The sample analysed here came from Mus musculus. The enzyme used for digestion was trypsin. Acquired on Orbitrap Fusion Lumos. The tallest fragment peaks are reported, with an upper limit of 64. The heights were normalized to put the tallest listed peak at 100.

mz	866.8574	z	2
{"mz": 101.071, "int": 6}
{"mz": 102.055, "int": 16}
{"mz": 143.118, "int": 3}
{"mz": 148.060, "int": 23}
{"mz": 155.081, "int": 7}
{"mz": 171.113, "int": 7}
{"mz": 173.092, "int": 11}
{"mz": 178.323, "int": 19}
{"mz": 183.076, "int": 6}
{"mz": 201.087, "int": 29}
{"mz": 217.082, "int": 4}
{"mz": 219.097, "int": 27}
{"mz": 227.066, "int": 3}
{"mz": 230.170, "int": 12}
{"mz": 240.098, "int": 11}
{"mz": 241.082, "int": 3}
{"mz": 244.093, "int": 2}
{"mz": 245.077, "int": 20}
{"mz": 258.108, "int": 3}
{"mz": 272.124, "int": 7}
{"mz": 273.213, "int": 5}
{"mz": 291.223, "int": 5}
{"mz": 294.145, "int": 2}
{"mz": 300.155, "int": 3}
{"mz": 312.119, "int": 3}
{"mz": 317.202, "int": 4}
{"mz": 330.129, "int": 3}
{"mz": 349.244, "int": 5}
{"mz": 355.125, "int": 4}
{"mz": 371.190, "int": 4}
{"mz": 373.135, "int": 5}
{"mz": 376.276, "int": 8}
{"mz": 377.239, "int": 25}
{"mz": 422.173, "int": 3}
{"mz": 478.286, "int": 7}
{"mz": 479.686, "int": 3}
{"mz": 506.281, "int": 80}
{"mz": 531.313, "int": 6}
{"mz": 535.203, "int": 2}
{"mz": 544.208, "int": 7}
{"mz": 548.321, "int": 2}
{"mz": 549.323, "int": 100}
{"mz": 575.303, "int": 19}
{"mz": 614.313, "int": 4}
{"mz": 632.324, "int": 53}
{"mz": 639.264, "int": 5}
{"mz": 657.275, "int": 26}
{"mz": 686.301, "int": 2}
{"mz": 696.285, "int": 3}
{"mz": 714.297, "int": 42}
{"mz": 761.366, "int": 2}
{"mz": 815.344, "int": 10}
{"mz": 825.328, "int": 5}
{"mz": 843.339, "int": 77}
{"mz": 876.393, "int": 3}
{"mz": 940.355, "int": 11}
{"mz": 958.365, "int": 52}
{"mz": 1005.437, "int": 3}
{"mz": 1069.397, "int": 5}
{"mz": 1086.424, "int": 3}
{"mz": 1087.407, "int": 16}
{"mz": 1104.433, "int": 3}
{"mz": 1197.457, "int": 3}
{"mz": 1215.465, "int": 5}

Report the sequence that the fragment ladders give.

In neutral form, the 2+ precursor at m/z 866.8574 has a mass of 1731.700 Da.

b series (read from the N-terminus; start 1.007, a proton):
b1 377.239: +376.232 = F with the terminal +229.16
b2 506.281: +129.042 = E
b3 657.275: +150.994 = C(+47.98)
b4 714.297: +57.022 = G
b5 843.339: +129.042 = E
b6 958.365: +115.026 = D
b7 1087.407: +129.042 = E
b8 1215.465: +128.058 = Q
Subtract the last b ion from the whole peptide (MH+, less water): 499.23 = unidentified residues

These steps get as far as (tmt)-FEC(triox)GEDEQ<gap 499.23>, leaving the gaps open.

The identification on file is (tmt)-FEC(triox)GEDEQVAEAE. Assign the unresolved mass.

- VAEAE: calculated 499.228, observed 499.23
Its calculated mass is 1731.698 Da, and the precursor gives 1731.700.

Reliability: probable, 90%
Peak assignments: 506.281 b2; 843.339 b5; 958.365 b6; 714.297 b4; 201.087 y2-H2O; 219.097 y2; 657.275 b3; 377.239 b1; 148.060 y1; 245.077 ED internal; 1087.407 b7; 102.055 immonium E; 230.170 intact tag; 940.355 b6-H2O; 240.098 EQ-H2O internal; 815.344 a5; 478.286 a2; 171.113 VA internal; 272.124 AEA internal; 101.071 immonium Q; 1069.397 b7-H2O; 373.135 DEQ internal; 349.244 a1; 639.264 b3-H2O; 825.328 b5-H2O; 1215.465 b8; 371.190 VAEA internal; 217.082 ED-CO internal; 355.125 DEQ-H2O internal; 300.155 VAE internal; 696.285 b4-H2O; 1197.457 b8-H2O; 258.108 EQ internal; 143.118 VA-CO internal; 330.129 y3-H2O; 227.066 ED-H2O internal; 686.301 a4